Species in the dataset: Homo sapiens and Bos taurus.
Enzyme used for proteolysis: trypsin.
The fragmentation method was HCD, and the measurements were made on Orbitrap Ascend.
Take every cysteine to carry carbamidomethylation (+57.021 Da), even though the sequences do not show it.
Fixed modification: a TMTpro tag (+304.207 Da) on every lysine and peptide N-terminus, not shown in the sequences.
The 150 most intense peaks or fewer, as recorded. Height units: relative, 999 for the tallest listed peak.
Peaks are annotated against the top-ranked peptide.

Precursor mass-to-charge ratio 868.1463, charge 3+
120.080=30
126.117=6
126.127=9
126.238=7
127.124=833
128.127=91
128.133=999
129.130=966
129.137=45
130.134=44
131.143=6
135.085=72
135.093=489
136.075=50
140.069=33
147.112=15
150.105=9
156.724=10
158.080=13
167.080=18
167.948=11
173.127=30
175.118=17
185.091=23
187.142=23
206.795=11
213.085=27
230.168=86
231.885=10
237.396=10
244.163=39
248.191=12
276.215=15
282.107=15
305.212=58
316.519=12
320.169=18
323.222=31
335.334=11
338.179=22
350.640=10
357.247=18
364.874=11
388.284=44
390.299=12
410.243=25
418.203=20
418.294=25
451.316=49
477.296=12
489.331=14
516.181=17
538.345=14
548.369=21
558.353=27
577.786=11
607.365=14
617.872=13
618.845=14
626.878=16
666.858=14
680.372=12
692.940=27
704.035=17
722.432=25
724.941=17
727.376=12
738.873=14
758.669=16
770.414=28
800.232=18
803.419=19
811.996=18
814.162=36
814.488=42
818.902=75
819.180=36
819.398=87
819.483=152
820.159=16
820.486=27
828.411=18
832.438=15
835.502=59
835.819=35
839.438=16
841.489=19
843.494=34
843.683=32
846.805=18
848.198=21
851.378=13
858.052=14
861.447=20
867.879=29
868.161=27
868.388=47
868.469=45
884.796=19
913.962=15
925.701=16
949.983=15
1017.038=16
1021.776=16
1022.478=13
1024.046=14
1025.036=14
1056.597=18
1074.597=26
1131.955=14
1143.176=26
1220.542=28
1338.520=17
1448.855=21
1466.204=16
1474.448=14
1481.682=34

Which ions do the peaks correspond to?
128.13 (reporter ion), 129.13 (reporter ion), 127.12 (reporter ion), 819.48 (y5), 128.13 (reporter ion), 305.21 (whole tag), 451.32 (y1), 129.14 (reporter ion), 130.13 (reporter ion), 843.49 (b11-H3PO4^2), 558.35 (b3-H3PO4), 820.49 (y5 13C), 1074.60 (y8), 410.24 (y5^2), 722.43 (y4), 418.29 (b1), 1056.60 (y8-H2O), 607.37 (y3-H2O), 489.33 (b2), 666.86 (b6^2), 538.35 (y2), 1024.05 (b14-H2O^2), 617.87 (b6-H3PO4^2), 390.30 (a1), 126.13 (reporter ion), 131.14 (reporter ion), 126.12 (reporter ion)

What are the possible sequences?
LAS[Phospho]PM[Oxidation]KPVPGTPPSSK (85%); or LASPM[Oxidation]KPVPGT[Phospho]PPSSK (15%)

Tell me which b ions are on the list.
b1, b2 and b6.

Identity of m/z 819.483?
m/z 819.483 represents y5, namely the last 5 residues (PPSSK), charge 1+.